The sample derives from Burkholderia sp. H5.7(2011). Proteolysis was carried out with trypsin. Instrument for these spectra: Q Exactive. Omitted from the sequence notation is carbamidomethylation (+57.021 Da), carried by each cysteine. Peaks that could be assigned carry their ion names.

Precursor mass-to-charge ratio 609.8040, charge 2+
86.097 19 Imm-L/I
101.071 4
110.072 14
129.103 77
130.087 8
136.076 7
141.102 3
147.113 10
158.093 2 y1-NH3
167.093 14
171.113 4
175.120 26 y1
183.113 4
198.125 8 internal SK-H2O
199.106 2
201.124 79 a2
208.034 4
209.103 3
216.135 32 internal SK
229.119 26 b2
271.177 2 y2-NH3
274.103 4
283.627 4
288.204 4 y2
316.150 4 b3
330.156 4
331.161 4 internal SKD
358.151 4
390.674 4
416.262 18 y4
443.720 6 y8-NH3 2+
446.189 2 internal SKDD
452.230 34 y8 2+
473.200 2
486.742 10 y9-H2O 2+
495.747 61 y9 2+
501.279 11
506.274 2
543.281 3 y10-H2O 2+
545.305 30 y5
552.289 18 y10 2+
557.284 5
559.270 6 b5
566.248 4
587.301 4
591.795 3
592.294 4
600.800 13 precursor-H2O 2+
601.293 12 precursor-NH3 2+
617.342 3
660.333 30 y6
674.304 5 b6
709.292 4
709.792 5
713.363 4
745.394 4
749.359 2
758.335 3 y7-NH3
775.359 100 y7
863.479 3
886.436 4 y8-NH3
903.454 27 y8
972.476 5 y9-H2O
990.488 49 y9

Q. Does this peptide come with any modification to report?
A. No, nothing to report.

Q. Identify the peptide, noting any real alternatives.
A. DLSKDDEGALR
Reliability: very high, 99%

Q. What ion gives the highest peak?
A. The peak at m/z 775.359 is y7: the last 7 residues (DDEGALR), charge 1+.

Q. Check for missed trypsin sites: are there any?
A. Yes, 1: after K4.